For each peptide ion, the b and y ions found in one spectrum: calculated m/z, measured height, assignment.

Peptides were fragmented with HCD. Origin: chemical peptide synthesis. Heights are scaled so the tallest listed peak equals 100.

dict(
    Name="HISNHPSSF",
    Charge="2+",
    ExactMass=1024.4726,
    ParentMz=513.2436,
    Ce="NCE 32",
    peak_mz=[166.086, 251.150, 253.118, 295.146, 338.182, 340.150, 387.188, 430.704, 437.203, 452.225, 589.284, 775.337, 888.421],
    height=[20, 61, 32, 25, 8, 12, 40, 11, 81, 34, 100, 57, 31],
    assignment=["y1", "b2", "y2", "b5²⁺", "b3", "y3", "b7²⁺", "b8²⁺", "y4", "b4", "b5", "y7", "y8"]
)

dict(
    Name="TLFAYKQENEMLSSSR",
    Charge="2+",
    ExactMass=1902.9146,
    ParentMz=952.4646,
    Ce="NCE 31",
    peak_mz=[175.119, 215.139, 262.151, 349.183, 362.207, 433.245, 436.215, 549.299, 596.308, 654.814, 680.340, 736.346, 771.865, 809.382, 845.399, 852.461, 901.941, 923.425, 981.504, 1052.468, 1180.526, 1308.621, 1471.685, 1542.722, 1689.790],
    height=[5, 38, 4, 13, 48, 44, 22, 17, 8, 38, 15, 31, 42, 8, 89, 18, 7, 29, 5, 64, 100, 63, 41, 23, 9],
    assignment=["y1", "b2", "y2", "y3", "b3", "b4", "y4", "y5", "b5", "y11²⁺", "y6", "y12²⁺", "y13²⁺", "y7", "y14²⁺", "b7", "y15²⁺", "y8", "b8", "y9", "y10", "y11", "y12", "y13", "y14"]
)

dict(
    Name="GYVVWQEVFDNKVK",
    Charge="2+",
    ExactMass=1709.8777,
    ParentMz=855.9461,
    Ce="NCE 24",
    peak_mz=[147.113, 221.092, 246.181, 320.160, 374.276, 419.229, 488.319, 553.796, 603.346, 605.308, 646.835, 696.370, 733.359, 733.367, 745.904, 750.414, 827.435, 849.483, 862.409, 961.478, 978.525, 1106.584, 1108.546, 1223.573, 1292.663, 1391.732, 1465.711, 1564.779],
    height=[15, 24, 10, 100, 5, 50, 25, 1, 16, 27, 54, 64, 17, 17, 31, 35, 3, 31, 16, 18, 46, 53, 6, 7, 74, 19, 1, 8],
    assignment=["y1", "b2", "y2", "b3", "y3", "b4", "y4", "y9²⁺", "y5", "b5", "y10²⁺", "y11²⁺", "b12²⁺", "b6", "y12²⁺", "y6", "y13²⁺", "y7", "b7", "b8", "y8", "y9", "b9", "b10", "y10", "y11", "b12", "b13"]
)

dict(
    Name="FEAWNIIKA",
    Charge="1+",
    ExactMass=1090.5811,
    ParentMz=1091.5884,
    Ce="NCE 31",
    peak_mz=[218.150, 277.118, 348.155, 648.278, 761.362, 874.446],
    height=[32, 57, 100, 52, 79, 22],
    assignment=["y2", "b2", "b3", "b5", "b6", "b7"]
)

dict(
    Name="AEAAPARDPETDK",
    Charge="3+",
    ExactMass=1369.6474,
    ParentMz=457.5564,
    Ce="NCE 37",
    peak_mz=[147.113, 201.087, 262.140, 272.124, 295.145, 363.187, 430.709, 440.220, 466.228, 492.230, 511.251, 514.754, 550.273, 555.265, 585.791, 589.283, 650.312, 704.310, 860.411, 931.448, 1028.501, 1099.538],
    height=[49, 100, 38, 27, 1, 41, 2, 59, 6, 6, 17, 75, 18, 1, 19, 63, 4, 2, 3, 5, 24, 2],
    assignment=["y1", "b2", "y2", "b3", "y5²⁺", "y3", "y7²⁺", "b9²⁺", "y8²⁺", "y4", "b6", "y9²⁺", "y10²⁺", "b11²⁺", "y11²⁺", "y5", "y12²⁺", "y6", "y7", "y8", "y9", "y10"]
)

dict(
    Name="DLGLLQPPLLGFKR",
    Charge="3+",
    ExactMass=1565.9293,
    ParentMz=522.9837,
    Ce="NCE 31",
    peak_mz=[175.119, 229.118, 286.140, 303.214, 310.698, 367.240, 399.224, 415.766, 450.282, 464.292, 507.304, 512.308, 528.322, 584.864, 620.388, 640.366, 641.406, 669.916, 733.472, 830.525, 927.577, 1055.636, 1168.720],
    height=[3, 19, 32, 1, 1, 1, 10, 10, 1, 100, 8, 2, 2, 4, 5, 1, 1, 12, 3, 15, 57, 3, 1],
    assignment=["y1", "b2", "b3", "y2", "y5²⁺", "y6²⁺", "b4", "y7²⁺", "y3", "y8²⁺", "y4", "b5", "y9²⁺", "y10²⁺", "y5", "b6", "y11²⁺", "y12²⁺", "y6", "y7", "y8", "y9", "y10"]
)

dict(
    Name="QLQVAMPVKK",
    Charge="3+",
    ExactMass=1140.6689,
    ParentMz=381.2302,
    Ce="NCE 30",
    peak_mz=[147.113, 236.168, 242.150, 275.208, 301.688, 370.208, 374.276, 386.741, 469.277, 471.329, 540.314, 602.369, 673.407, 772.475],
    height=[24, 21, 12, 40, 4, 16, 12, 1, 15, 100, 8, 17, 17, 4],
    assignment=["y1", "y4²⁺", "b2", "y2", "y5²⁺", "b3", "y3", "y7²⁺", "b4", "y4", "b5", "y5", "y6", "y7"]
)

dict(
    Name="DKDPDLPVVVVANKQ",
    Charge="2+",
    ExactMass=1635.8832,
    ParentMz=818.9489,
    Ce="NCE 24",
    peak_mz=[147.076, 244.129, 275.171, 359.156, 389.214, 460.251, 539.793, 559.320, 571.236, 589.327, 639.874, 658.388, 684.320, 697.388, 745.914, 757.457, 761.435, 856.525, 880.441, 953.578, 979.509, 1066.662, 1078.578, 1177.646, 1248.683, 1278.742, 1362.726, 1393.769],
    height=[5, 28, 11, 100, 11, 23, 5, 27, 18, 4, 17, 21, 63, 9, 10, 10, 19, 3, 9, 62, 20, 18, 21, 18, 9, 58, 4, 15],
    assignment=["y1", "b2", "y2", "b3", "y3", "y4", "b10²⁺", "y5", "b5", "b11²⁺", "y12²⁺", "y6", "b6", "y13²⁺", "b14²⁺", "y7", "y14²⁺", "y8", "b8", "y9", "b9", "y10", "b10", "b11", "b12", "y12", "b13", "y13"]
)

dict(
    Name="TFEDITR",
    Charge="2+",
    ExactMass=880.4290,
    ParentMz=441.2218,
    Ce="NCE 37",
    peak_mz=[175.119, 249.123, 276.167, 389.251, 504.278, 633.320, 780.389],
    height=[58, 21, 13, 70, 49, 100, 16],
    assignment=["y1", "b2", "y2", "y3", "y4", "y5", "y6"]
)

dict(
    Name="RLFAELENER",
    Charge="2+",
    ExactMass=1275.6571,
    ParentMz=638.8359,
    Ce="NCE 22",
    peak_mz=[175.119, 304.162, 418.204, 488.298, 551.780, 617.341, 660.331, 730.425, 859.467, 973.510, 1007.479, 1102.553],
    height=[100, 7, 51, 6, 9, 61, 52, 14, 50, 10, 9, 58],
    assignment=["y1", "y2", "y3", "b4", "b9²⁺", "b5", "y5", "b6", "b7", "b8", "y8", "b9"]
)